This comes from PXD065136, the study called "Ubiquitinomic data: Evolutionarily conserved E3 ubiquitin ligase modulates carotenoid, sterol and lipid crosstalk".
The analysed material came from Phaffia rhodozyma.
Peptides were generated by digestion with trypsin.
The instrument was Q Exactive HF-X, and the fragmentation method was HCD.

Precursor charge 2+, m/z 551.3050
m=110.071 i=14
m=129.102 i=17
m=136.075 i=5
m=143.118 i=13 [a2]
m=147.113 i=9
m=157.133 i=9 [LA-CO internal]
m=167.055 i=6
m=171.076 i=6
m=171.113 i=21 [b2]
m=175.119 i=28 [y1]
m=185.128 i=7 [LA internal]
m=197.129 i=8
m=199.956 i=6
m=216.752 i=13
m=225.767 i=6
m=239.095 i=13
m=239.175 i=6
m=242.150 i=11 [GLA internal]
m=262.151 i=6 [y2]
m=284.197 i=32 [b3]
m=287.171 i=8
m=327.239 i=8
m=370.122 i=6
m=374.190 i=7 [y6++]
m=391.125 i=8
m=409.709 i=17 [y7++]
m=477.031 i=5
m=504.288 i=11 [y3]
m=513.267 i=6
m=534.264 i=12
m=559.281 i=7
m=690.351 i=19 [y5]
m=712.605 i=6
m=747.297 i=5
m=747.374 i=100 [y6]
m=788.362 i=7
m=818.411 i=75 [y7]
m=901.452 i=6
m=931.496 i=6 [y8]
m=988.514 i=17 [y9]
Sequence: LGLAGGEK(gg)SR - 99%
Theoretical neutral mass: 1100.5938 Da | Bonds covered: 8 of 9 | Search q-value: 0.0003 | Organism: Phaffia rhodozyma | Observed mass: 1100.595 Da | Order taken from the database: G6-E7